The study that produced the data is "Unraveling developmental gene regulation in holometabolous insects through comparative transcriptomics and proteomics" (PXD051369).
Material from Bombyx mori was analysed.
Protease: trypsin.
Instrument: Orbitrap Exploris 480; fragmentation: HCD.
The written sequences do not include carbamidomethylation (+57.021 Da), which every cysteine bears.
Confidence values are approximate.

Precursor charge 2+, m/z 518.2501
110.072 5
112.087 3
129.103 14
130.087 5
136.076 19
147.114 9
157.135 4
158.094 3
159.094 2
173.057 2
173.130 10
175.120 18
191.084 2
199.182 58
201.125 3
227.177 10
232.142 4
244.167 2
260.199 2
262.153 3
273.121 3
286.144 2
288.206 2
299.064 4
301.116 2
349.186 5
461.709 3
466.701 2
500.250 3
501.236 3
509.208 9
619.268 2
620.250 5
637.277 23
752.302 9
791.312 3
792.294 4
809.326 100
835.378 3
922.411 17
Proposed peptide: LLGN(+0.98)QCSSR (99%)
Matched intensity: 71%; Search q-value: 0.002; Source protein: Gephyrin (BmGphn, A0A2Z6BY24); Position in protein: 566-574; Species: Bombyx mori
Explained peaks: {"y7": 809.33, "a2": 199.18, "y5": 637.28, "y1": 175.12, "y8": 922.41, "b2": 227.18, "y6": 752.30, "y3": 349.19, "y5-NH3": 620.25, "y7-NH3": 792.29, "y1-NH3": 158.09, "y8 2+": 461.71, "R-NH3 immonium": 112.09, "y7-H2O": 791.31, "y2": 262.15, "y5-H2O": 619.27, "internal GN(+0.98)Q": 301.12, "internal LGN(+0.98)": 286.14, "internal GN(+0.98)": 173.06}